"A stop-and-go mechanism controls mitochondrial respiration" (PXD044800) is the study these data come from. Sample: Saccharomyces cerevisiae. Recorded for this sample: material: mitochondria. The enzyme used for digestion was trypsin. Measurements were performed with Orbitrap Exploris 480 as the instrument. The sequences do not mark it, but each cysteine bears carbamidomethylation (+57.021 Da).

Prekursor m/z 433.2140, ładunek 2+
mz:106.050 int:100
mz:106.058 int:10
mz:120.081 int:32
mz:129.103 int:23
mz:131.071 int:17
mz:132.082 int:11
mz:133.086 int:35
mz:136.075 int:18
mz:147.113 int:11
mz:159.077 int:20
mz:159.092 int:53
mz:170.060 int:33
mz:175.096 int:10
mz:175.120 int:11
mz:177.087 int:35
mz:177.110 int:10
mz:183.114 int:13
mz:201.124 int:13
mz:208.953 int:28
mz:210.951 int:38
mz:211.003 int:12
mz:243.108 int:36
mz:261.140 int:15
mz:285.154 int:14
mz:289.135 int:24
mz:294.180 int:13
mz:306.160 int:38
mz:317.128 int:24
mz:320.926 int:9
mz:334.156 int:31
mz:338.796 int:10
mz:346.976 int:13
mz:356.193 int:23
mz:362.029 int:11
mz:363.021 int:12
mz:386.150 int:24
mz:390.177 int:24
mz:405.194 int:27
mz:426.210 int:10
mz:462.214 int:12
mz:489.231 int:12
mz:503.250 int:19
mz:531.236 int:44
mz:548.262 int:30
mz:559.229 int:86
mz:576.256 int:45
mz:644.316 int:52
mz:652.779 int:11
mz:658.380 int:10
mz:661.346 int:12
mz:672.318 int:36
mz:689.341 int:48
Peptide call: WFAGNLAS, probability 99%
Cleavages seen: 6 of 7 | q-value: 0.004 | Precursor neutral mass: 864.413 Da | Order taken from the database: W1-F2
Peak assignments: 106.050 [y1]; 120.081 [Imm-F]; 159.077 [y2-H2O]; 159.092 [Imm-W]; 177.087 [y2]; 243.108 [internal-AGN]; 285.154 [internal-GNL]; 306.160 [a2]; 334.156 [b2]; 356.193 [internal-AGNL]; 390.177 [internal-FAGN]; 405.194 [b3]; 462.214 [b4]; 548.262 [a5]; 559.229 [b5-NH3]; 576.256 [b5]; 661.346 [a6]; 672.318 [b6-NH3]; 689.341 [b6]